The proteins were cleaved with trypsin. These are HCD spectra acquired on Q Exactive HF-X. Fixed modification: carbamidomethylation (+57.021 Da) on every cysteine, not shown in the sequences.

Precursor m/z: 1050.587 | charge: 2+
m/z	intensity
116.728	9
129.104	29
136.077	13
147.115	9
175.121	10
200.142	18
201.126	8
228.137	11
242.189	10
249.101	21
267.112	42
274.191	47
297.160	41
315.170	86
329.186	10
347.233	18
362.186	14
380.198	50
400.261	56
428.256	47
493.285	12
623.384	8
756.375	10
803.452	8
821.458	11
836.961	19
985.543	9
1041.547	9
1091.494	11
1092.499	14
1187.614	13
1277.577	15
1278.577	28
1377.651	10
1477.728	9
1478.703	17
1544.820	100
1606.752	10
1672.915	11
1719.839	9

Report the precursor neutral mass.
Take the m/z, subtract 1.00728, multiply what remains by 2, and you get 2099.159 Da.

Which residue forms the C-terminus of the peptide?
Lysine, symbol K.

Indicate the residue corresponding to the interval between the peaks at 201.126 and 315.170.
A gap of 114.044 fits asparagine (N), residue mass 114.043.

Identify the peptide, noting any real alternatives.
VTNIKPFLSDAYQYISIK [0.99]

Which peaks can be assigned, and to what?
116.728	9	n/a
129.104	29	y1-18
136.077	13	immonium Y
147.115	9	y1
175.121	10	n/a
200.142	18	internal-NI-28
201.126	8	b2
228.137	11	internal-NI
242.189	10	y2-18
249.101	21	n/a
267.112	42	n/a
274.191	47	n/a
297.160	41	b3-18
315.170	86	b3
329.186	10	internal-TNI
347.233	18	y3
362.186	14	n/a
380.198	50	n/a
400.261	56	a4
428.256	47	b4
493.285	12	n/a
623.384	8	y5
756.375	10	n/a
803.452	8	n/a
821.458	11	n/a
836.961	19	y14^2+
985.543	9	y8
1041.547	9	n/a
1091.494	11	n/a
1092.499	14	n/a
1187.614	13	y10
1277.577	15	n/a
1278.577	28	n/a
1377.651	10	n/a
1477.728	9	n/a
1478.703	17	n/a
1544.820	100	y13
1606.752	10	n/a
1672.915	11	y14
1719.839	9	n/a

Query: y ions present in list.
y1, y3, y5, y8, y10, y13 and y14.

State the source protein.
lipoate--protein ligase (RAK27_07330, A0AAW9K2E4, Carnobacterium maltaromaticum), residues 183 to 200.